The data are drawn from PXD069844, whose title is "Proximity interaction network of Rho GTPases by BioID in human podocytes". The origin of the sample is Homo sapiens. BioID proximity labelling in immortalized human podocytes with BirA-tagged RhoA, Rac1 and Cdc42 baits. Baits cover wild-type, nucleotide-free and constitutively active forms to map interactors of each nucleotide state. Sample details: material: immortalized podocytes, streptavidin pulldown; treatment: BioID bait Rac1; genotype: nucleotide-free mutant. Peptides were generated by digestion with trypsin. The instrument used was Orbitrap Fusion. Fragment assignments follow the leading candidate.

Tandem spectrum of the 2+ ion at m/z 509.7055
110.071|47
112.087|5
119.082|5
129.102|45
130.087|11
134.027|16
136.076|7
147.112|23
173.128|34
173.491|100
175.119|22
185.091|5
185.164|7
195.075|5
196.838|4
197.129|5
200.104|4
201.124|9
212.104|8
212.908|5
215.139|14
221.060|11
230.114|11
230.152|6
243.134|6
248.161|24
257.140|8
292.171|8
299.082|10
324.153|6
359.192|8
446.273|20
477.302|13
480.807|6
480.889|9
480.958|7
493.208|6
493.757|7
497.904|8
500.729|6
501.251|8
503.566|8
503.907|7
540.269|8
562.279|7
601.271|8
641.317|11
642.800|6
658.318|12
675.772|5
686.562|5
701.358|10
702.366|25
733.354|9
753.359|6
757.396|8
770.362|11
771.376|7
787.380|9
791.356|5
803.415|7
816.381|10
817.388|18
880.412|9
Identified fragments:
129.102  y1-H2O
130.087  y1-NH3
134.027  a1
136.076  imm(Y)
147.112  y1
221.060  a2
230.152  y2-H2O
248.161  y2
359.192  y3-H2O
540.269  y4
641.317  y5
770.362  y6
Best hit: C(cm)SETYETK
Est. probability: 99%
Formula: C41H63N9O19S
Calculated mass: 1017.3961 Da
Error: +0.3 ppm
Matched intensity: 23%
Bonds covered: 5 of 7
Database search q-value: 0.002
Neutral mass: 1017.396 Da
Order not shown by the fragments: C1-S2, Y5-E6